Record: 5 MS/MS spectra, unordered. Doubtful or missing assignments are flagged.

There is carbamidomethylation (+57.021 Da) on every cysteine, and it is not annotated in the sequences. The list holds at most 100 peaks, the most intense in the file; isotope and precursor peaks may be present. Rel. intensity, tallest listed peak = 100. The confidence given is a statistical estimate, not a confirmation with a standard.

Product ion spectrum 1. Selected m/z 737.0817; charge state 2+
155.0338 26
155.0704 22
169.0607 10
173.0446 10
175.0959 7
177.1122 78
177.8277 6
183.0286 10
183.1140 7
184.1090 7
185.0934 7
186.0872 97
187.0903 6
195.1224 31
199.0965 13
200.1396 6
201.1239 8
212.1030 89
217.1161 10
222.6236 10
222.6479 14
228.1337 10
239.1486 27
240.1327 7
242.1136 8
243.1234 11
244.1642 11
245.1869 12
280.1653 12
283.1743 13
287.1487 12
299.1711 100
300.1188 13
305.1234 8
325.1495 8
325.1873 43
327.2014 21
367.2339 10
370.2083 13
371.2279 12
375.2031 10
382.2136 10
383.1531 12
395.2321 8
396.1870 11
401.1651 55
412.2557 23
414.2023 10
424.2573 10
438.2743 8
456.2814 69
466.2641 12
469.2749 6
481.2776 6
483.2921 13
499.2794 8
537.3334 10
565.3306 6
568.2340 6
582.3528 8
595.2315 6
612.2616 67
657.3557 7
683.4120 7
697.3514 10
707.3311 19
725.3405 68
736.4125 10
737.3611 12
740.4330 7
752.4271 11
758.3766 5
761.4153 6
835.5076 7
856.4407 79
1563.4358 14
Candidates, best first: unassigned

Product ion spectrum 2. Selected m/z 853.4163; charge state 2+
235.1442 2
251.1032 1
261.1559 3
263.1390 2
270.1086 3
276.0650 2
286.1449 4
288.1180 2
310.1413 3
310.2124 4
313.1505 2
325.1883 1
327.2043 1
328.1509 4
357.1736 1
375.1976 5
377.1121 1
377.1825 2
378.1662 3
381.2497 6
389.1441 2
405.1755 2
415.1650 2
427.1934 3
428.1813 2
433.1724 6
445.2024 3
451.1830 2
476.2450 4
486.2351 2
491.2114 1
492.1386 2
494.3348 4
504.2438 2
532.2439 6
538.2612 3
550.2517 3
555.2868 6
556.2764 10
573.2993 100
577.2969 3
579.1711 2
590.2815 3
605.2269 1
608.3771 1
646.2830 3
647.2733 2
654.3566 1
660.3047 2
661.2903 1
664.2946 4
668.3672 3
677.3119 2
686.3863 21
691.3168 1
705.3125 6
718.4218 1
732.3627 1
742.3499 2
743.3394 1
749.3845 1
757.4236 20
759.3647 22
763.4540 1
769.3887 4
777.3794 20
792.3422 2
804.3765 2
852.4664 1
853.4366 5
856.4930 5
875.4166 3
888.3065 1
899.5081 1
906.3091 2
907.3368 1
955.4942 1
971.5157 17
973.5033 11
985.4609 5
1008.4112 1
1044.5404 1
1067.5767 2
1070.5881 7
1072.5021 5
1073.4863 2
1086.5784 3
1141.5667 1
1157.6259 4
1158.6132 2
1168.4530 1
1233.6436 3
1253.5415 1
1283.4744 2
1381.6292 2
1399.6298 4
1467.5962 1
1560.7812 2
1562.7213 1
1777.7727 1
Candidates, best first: unidentified

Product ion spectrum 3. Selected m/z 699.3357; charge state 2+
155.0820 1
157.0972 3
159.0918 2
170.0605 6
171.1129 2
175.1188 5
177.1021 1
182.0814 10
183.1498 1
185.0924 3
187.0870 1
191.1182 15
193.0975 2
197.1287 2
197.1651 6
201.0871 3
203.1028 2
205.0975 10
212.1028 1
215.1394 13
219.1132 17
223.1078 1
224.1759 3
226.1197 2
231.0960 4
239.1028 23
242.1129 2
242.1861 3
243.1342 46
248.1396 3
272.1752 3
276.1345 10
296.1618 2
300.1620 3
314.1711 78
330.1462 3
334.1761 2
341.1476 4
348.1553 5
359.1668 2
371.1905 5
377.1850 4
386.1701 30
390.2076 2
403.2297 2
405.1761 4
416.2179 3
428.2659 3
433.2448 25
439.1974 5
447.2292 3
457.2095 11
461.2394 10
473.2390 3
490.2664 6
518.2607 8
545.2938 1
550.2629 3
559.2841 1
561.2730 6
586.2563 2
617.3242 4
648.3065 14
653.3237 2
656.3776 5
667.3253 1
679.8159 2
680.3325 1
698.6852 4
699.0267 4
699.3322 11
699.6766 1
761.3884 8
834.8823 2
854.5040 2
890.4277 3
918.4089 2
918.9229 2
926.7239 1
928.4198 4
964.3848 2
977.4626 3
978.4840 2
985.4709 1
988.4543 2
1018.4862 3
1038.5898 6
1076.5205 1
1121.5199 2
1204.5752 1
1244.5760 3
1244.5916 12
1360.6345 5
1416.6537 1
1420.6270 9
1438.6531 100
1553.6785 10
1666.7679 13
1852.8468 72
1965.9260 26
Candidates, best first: unidentified

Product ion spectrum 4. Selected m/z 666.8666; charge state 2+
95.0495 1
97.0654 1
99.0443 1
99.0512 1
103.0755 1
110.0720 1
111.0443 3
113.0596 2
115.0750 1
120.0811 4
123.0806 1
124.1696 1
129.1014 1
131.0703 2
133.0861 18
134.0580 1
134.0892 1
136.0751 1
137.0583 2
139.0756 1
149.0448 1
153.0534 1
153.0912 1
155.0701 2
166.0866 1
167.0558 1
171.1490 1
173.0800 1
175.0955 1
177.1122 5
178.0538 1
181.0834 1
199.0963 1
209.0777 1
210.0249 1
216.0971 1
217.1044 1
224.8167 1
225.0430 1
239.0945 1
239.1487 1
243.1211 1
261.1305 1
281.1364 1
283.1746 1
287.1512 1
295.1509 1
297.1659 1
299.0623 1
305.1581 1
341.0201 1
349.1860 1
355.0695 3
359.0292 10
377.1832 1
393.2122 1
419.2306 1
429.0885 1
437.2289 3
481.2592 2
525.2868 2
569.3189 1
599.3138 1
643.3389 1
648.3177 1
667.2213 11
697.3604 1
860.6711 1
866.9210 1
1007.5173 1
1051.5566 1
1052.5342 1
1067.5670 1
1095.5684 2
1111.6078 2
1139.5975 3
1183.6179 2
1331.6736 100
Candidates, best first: unidentified

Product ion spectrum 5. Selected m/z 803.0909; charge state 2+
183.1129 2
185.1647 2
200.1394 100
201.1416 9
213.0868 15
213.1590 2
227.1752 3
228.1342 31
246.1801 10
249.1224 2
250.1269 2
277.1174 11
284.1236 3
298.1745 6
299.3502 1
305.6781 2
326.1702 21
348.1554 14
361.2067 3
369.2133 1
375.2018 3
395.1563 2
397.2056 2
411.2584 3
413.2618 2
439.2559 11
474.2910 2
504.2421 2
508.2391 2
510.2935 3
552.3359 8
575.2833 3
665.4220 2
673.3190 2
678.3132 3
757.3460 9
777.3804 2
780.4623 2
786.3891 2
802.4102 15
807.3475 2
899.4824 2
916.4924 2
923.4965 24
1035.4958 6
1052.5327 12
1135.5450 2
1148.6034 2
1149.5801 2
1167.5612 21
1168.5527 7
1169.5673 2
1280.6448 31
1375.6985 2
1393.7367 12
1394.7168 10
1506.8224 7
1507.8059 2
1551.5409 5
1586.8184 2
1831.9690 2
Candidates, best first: unassigned

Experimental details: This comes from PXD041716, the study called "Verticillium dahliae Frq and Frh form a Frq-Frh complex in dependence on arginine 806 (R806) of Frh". Taxon: Verticillium dahliae JR2. Protease used: trypsin. Analysis was carried out on Q Exactive HF. The peak lists were processed by MaxQuant, which moves fragments of known charge to their 1+ m/z.